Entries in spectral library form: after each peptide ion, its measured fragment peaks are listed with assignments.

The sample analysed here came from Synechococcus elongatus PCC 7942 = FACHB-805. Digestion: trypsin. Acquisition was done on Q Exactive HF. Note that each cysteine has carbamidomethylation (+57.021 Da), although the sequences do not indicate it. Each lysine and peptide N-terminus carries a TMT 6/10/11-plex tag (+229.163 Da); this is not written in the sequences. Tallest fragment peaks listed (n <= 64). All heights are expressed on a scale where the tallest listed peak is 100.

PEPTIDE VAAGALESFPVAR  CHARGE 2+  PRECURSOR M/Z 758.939
110.072 6
112.087 11 immonium R-NH3
112.113 16
115.087 6
116.071 7
120.081 24 immonium F
136.076 5
158.093 17 y1-NH3
167.082 5
169.134 11 internal-PV-CO
173.129 5
173.150 6
175.119 64 y1
176.160 6
183.149 41
185.092 7
186.087 6
186.153 5
188.160 8
197.129 10 internal-PV
211.144 25
212.103 4
219.113 5
229.130 10 y2-NH3
230.170 100 tag ion
246.156 5 y2
248.181 16
254.125 6
257.124 5
280.166 6
298.176 6
301.244 24 a1
315.259 5
329.239 28 b1
331.218 6
343.255 6
358.212 8
400.276 19 b2
425.251 12 y4-NH3
442.277 8 y4
444.302 5
458.281 13
471.313 8 b3
528.335 8 b4
559.329 9
599.372 17 b5
658.401 5
676.378 12 y6
712.456 9 b6
780.424 9
841.499 9 b7
908.497 7
910.521 7 b8-H2O
928.531 10 b8
1046.566 9 y10
1058.574 7
1117.603 10 y11
1188.639 22 y12
1232.641 7
1287.710 5
1345.729 5
1358.746 10
1359.745 23
1362.754 12
Probability correct: 99%

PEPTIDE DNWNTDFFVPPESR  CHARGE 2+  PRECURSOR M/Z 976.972
110.072 6
120.081 26 immonium F
136.076 8
158.093 8 y1-NH3
159.092 5 immonium W
173.150 6
175.119 30 y1
176.160 6
186.088 6
186.153 7
188.160 8
199.108 7
227.103 8
230.170 100 tag ion
244.093 5
246.156 5
248.181 58
262.151 34 y2
273.213 11
301.207 14
324.156 5 internal-PPE
330.200 9
345.197 22 b1
357.211 4
376.276 17
414.292 25
428.214 7
431.245 7 a2
433.297 22
459.240 15 b2
471.220 5 y4-NH3
485.329 20
488.247 5 y4
525.267 12
562.340 10
568.272 18 y5-NH3
585.299 44 y5
586.413 11
599.372 12
600.356 6
617.325 11 a3
623.324 7
645.319 6 b3
659.393 28
684.368 5 y6
713.415 7
714.402 7
727.384 9
736.408 9
759.362 8 b4
807.445 10
899.479 6
900.468 6
968.498 5
969.490 8
986.510 5
987.499 6
1122.506 11 b7
1241.580 5 a8
1254.642 5
1269.575 11 b8
1368.635 5 b9
1369.645 5 b9+i
1795.810 5
Probability correct: 99%

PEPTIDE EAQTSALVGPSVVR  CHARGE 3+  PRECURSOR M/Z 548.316
110.072 32
112.087 14 immonium R-NH3
115.087 12
116.071 11
120.081 24
136.076 30
143.118 8
155.082 11 internal-GP
158.093 18 y1-NH3
167.082 8 internal-PS-H2O
169.134 7
175.119 84 y1
176.160 9
185.092 8 internal-PS
185.165 8
186.153 8
188.160 9
230.171 100 tag ion
232.141 27
242.114 8 internal-GPS
248.181 69
272.172 15
279.174 11 y5²⁺
279.658 12
280.221 19
294.218 8
309.184 10
323.171 8
329.239 8
355.687 39
359.212 13 b1
364.693 10
376.276 12
400.276 11
410.549 11
430.251 25 b2
447.277 19
460.288 11 y4
486.301 15
513.360 11
517.258 12
531.256 13
542.843 11
557.341 31 y5
558.311 30 b3
589.324 7
597.335 10 y6-NH3
599.386 8
614.362 81 y6
615.322 13
641.346 9 b4-H2O
659.357 12 b4
690.367 12
713.431 42 y7
728.379 29 b5-H2O
743.454 11
743.953 12
746.389 29 b5
789.432 9 a6
799.415 10 b6-H2O
817.426 46 b6
826.514 9 y8
930.510 12 b7
1056.605 15
Probability correct: 99%

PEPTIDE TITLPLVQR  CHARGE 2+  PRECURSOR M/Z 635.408
110.072 19
112.087 7 immonium R-NH3
112.113 13
115.087 6
116.071 6
120.081 21
136.076 24
156.077 4
158.093 11 y1-NH3
169.134 6
173.150 10
175.119 52 y1
176.160 8
183.149 14
186.153 7
188.160 9
192.644 5
197.129 6
211.144 14
225.196 6
228.135 6
230.170 100 tag ion
245.077 4
248.181 36
268.140 5
269.125 5
286.151 11 y2-NH3
287.192 5
301.208 5
303.178 5 y2
303.223 10 a1
310.213 6 internal-PLV
330.234 5
331.218 21 b1
349.244 5
376.276 27
377.239 15
386.260 4
414.292 7
416.308 4 a2
433.297 7
444.302 12 b2
455.318 10
475.345 6
483.313 20
501.324 4
527.340 7 b3-H2O
545.350 24 b3
595.357 10 y5-NH3
601.315 15
612.383 15 y5
640.424 7 b4-H2O
658.434 40 b4
700.384 6
725.467 6 y6
826.515 13 y7
828.400 4
868.571 16 b6
939.597 11 y8
1040.647 10
1111.685 11
1112.684 23
1114.695 18
1115.693 21
Probability correct: 99%

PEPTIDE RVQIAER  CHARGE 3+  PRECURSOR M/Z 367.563
110.072 11
112.087 20 immonium R-NH3
115.087 12
116.071 19
136.076 7
140.082 5
158.092 21 y1-NH3
175.119 87 y1
178.628 10
193.639 12 b1²⁺
197.128 11
199.652 44
200.085 100
212.140 7
212.148 12
212.155 11
212.162 7
212.928 18
228.080 17
229.176 7
230.170 42 tag ion
247.197 7
248.181 79
255.145 29
269.124 6
272.172 12
288.203 6
293.205 9
304.162 9 y2
307.203 18 b3²⁺
307.221 7
307.713 8
308.224 10
308.716 17
326.247 12
327.250 19
328.234 5
340.161 6
344.249 12
349.747 33
358.172 6 y3-NH3
363.744 9 b4²⁺
369.245 26
375.198 65 y3
376.275 7
382.219 5
385.266 18
399.263 19 b5²⁺
435.235 6
440.318 13
449.787 9
463.786 10 b6²⁺
468.313 30 b2-NH3
471.778 9
472.789 15
473.782 7
485.340 15 b2
488.283 20 y4
506.272 51
580.362 34
596.373 22 b3-NH3
599.315 18 y5-NH3
616.342 11 y5
715.411 8 y6
Probability correct: 99%